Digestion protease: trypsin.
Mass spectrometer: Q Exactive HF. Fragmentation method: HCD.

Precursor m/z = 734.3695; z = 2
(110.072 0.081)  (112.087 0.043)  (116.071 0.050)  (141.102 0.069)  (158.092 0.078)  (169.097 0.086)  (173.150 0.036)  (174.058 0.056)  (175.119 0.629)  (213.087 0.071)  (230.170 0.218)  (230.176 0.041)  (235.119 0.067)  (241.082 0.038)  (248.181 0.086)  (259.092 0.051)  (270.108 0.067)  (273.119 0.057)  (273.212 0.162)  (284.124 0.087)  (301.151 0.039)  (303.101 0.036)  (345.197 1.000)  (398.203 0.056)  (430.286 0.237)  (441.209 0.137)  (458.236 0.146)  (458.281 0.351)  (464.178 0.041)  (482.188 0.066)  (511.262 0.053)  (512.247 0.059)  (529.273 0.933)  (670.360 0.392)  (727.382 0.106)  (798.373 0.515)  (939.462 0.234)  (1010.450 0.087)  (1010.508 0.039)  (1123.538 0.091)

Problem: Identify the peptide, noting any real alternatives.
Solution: [TMT6plex]-DLPDGPDAPADR, very strong

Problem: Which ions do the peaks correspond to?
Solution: {"175.119": "y1", "458.236": "y4", "529.273": "y5", "798.373": "y8", "1010.450": "y10", "1123.538": "y11", "345.197": "b1", "458.281": "b2", "670.360": "b4", "727.382": "b5", "939.462": "b7", "1010.508": "b8", "158.092": "y1-NH3", "273.119": "y2-NH3", "441.209": "y4-NH3", "511.262": "y5-H2O", "512.247": "y5-NH3", "430.286": "a2", "141.102": "int AP-CO", "169.097": "int AP", "213.087": "int PD", "270.108": "int PDG", "284.124": "int PDA", "482.188": "int PDGPD", "112.087": "imm. R-NH3", "230.170": "intact tag"}

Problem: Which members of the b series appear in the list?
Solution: b1, b2, b4, b5, b7 and b8.

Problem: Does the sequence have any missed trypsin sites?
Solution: It has none.

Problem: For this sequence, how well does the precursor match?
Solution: The calculated value is m/z 734.3675, and the resulting error is +2.7 ppm.

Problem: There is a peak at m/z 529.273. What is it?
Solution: Peak m/z 529.273 -> y5: the last 5 residues (APADR), charge 1+.